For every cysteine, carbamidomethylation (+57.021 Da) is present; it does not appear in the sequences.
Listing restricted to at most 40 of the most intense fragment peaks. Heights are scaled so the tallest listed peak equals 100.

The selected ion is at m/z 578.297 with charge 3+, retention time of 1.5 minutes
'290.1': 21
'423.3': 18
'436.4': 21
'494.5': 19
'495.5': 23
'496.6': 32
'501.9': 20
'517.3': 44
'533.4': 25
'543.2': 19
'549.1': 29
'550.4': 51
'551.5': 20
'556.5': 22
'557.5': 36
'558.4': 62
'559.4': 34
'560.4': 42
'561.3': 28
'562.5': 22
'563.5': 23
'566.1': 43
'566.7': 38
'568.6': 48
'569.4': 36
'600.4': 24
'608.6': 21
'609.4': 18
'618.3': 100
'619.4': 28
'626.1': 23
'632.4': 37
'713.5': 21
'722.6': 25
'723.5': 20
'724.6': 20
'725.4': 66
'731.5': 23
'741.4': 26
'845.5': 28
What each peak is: y2 290.1; y4 517.3; y5 618.3; y6 731.5; y7 845.5; y7²⁺ 423.3; y8²⁺ 496.6; y11²⁺ 632.4; y13²⁺ 725.4; b8 741.4; b10²⁺ 501.9; b11²⁺ 558.4; b14²⁺ 722.6; b14-H2O²⁺ or y6-H2O 713.5; y5 iso1 619.4
Putative IDs: {"[Acetyl]-AGLSVDGVFNLTNIDR": "70%", "none of these": "30%"}
Neutral mass: 1731.869 Da

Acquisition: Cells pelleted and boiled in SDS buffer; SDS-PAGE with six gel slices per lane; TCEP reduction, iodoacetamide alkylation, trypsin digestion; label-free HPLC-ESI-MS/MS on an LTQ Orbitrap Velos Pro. The proteins had been digested by trypsin. Data acquired on LTQ Orbitrap Velos. The fragment scans are low resolution (about ±0.5 m/z).